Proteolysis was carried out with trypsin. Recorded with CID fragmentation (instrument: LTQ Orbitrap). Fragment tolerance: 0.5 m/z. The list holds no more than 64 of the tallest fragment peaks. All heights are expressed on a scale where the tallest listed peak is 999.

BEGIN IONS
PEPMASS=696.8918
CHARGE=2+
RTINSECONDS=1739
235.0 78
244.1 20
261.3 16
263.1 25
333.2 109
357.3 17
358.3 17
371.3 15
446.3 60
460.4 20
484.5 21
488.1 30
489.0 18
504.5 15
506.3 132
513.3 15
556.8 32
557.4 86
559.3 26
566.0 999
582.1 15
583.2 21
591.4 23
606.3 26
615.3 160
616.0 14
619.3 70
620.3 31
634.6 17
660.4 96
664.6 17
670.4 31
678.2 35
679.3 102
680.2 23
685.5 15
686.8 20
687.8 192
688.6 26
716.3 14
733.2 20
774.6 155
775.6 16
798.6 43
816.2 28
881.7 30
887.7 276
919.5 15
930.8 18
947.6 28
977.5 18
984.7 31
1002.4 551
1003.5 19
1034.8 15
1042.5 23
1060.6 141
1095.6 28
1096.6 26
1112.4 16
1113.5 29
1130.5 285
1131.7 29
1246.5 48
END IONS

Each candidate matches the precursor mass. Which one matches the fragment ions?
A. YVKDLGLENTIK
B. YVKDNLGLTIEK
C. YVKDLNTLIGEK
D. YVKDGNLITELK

YVKDLNTLIGEK, option C.

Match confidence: very high, 99%
Fragment matches: 235.0 is a2; 263.1 is b2; 333.2 is y3; 446.3 is y4; 488.1 is b4-H2O; 506.3 is b4; 559.3 is y5; 566.0 is y10 2+; 591.4 is a5; 619.3 is b5; 620.3 is b5 M+1; 660.4 is y6; 687.8 is prec-H2O 2+; 733.2 is b6; 774.6 is y7; 775.6 is y7 M+1; 887.7 is y8; 947.6 is b8; 1002.4 is y9; 1003.5 is y9 M+1; 1042.5 is b9-H2O; 1060.6 is b9; 1113.5 is y10-NH3; 1130.5 is y10; 1131.7 is y10 M+1; 1246.5 is b11